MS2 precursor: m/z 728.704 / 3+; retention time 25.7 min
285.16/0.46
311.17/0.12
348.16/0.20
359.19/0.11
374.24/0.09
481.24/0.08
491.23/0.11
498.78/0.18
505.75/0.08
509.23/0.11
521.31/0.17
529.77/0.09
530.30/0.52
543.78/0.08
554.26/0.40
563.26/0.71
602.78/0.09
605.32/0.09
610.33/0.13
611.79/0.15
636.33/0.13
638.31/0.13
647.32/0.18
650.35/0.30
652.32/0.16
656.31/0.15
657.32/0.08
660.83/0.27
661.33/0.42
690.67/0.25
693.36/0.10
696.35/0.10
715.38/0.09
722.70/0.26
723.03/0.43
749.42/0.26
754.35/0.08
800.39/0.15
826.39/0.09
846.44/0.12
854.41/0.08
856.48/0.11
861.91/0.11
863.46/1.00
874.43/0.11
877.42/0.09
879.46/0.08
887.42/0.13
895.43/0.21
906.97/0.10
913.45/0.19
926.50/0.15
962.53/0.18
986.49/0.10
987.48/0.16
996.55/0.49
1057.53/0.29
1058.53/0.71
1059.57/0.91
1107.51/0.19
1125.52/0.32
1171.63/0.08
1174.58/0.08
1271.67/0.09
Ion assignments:
y(3) +NLK 374.24
y(4) +F 521.31
y(5) +E 650.35
y(6) +V 749.42
y(7) +N 863.46
y(8) +V 962.53
y(9) +P 1059.57
y(9)(2+) 530.30
y(11) +PD 1271.67
y(11)(2+) 636.33
y(15)(2+) 906.97
b(4) 509.23
b(5) +F 656.31
b(7) +KE 913.45
b(8)(2+) +P 505.75
b(9) +D 1125.52
b(9)(2+) 563.26
b(10)(2+) +P 611.79
b(11)(2+) +V 661.33
y(7)-17 846.44
b(4)-18 491.23
b(7)-18 895.43
b(9)-18 1107.51
b(9)-18(2+) 554.26
b(10)-18(2+) 602.78
b(11)-18(2+) 652.32
prec-18(3+) 722.70
prec-17(3+) 723.03
internal PVN 311.17
Sequence: ELEHFKEPDPVNVEFNLK (0.99)
Calculated mass: 2183.0899 Da; Explained intensity: 58%; Bond coverage: 12 of 17; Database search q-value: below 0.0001; Residues whose order the peaks leave open: E1-E3, K6-E7, N16-K18

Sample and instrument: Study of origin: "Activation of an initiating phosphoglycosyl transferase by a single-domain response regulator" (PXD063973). Sample species: Myxococcus xanthus DK 1622. Experimental condition: strain: DK1622 background; material: cells. The peptides result from digestion with trypsin. Spectra from Orbitrap Exploris 480, fragmentation method HCD.